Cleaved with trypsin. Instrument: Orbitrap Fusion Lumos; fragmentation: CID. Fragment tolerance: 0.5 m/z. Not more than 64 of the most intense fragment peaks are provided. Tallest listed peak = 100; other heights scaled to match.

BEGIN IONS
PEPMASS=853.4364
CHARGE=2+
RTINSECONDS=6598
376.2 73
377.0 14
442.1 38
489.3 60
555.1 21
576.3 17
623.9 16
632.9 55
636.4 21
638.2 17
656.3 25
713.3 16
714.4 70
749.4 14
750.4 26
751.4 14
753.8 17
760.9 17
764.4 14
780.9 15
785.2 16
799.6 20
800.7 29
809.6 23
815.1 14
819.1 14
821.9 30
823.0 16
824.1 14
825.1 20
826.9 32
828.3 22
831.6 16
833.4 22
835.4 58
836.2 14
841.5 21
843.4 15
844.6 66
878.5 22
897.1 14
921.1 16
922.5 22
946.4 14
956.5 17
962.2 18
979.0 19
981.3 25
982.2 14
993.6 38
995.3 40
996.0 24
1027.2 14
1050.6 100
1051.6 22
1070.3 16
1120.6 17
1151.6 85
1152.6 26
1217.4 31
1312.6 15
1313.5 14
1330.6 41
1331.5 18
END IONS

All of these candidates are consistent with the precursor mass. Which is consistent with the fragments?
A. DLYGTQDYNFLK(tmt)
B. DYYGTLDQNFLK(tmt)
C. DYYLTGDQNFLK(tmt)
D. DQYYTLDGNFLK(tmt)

The answer is C.

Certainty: very strong, 99%
What each peak is: 1050.6 is y7, 1151.6 is y8, 376.2 is y1, 714.4 is y10^2+, 844.6 is prec-H2O^2+, 489.3 is y2, 632.9 is y9^2+, 1330.6 is b11, 442.1 is b3, 993.6 is y6, 1217.4 is b10, 750.4 is y4, 1152.6 is y8 13C, 656.3 is b5, 878.5 is y5, 1051.6 is y7 13C, 828.3 is b7, 555.1 is b4, 636.4 is y3, 1331.5 is b11 13C, 576.3 is y8^2+, 956.5 is b8, 638.2 is b5-H2O, 713.3 is b6, 1070.3 is b9, 1312.6 is b11-H2O, 377.0 is y1 13C, 751.4 is y4 13C